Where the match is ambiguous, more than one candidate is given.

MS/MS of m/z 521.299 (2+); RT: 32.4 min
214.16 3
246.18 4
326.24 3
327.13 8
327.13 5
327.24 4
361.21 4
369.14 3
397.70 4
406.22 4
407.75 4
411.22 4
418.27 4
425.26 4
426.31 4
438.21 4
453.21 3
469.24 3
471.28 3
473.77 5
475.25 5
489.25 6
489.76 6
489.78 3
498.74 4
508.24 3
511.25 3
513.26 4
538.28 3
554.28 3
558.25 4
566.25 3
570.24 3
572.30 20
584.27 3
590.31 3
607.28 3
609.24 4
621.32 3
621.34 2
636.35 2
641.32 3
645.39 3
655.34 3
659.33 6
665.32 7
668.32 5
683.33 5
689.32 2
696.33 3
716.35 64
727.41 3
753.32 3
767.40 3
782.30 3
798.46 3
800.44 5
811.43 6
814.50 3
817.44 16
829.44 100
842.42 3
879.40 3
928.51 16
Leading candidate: IVIGSPNDVK
Confidence: high
Modified residues: none | Explained intensity: 54% | Bonds covered: 8 of 9 | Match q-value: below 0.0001 | Observed mass: 1040.583 Da | Order not fixed by the main ion series: V9-K10
Annotation:
246.18 y(2)
361.21 y(3)
475.25 y(4)
572.30 y(5)
659.33 y(6)
716.35 y(7)
829.44 y(8)
928.51 y(9)
326.24 b(3)
641.32 y(6)-H2O
811.43 y(8)-H2O
406.22 y(8)-H2O^2

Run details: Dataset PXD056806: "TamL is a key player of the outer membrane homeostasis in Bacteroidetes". The sample analysed here came from Flavobacterium johnsoniae. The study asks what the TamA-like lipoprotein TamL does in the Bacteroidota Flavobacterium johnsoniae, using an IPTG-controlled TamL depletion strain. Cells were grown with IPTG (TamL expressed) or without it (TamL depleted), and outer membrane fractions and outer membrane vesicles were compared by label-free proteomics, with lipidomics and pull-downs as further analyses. Experimental condition: medium: CYE medium. For digestion, trypsin was used. The mass spectrometer was timsTOF Pro.